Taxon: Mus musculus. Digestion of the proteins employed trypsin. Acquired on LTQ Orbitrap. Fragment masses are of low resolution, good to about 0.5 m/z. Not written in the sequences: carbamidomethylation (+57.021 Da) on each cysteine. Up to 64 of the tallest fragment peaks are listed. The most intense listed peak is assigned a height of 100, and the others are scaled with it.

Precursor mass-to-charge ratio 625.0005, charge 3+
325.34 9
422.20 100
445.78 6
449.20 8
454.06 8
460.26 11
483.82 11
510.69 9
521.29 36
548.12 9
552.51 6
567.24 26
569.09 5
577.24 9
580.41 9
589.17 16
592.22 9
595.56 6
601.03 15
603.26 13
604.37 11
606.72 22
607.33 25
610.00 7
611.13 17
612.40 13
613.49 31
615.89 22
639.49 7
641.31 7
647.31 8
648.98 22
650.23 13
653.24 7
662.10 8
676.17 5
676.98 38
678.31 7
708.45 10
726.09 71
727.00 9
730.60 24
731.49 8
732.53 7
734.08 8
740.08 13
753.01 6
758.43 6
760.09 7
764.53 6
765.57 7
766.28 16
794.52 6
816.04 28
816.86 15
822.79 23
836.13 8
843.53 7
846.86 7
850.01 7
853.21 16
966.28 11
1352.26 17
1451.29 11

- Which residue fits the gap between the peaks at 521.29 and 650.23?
  The gap equals 128.94 and corresponds to glutamate (E), which has a residue mass of 129.04.

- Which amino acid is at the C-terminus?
  Residue: arginine (R).

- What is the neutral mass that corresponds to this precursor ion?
  Take the m/z, subtract 1.00728, multiply what remains by 3, and you get 1871.980 Da.

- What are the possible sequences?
  TSFIQYLLEQEVPGSR(+6.02) (confidence 99%)

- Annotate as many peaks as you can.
  - 422.20: y4
- 449.20: b4
- 454.06: y8++
- 483.82: b8++
- 510.69: y9++
- 521.29: y5
- 548.12: b9++
- 567.24: y10++
- 577.24: b5
- 603.26: b10-H2O++
- 612.40: b10++
- 648.98: y11++
- 650.23: y6
- 676.98: b11++
- 726.09: b12++
- 740.08: b6
- 836.13: b7-NH3
- 846.86: b15++
- 853.21: b7
- 966.28: b8

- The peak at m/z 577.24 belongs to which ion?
  It is b5 at m/z 577.24: the first 5 residues (TSFIQ), charge 1+.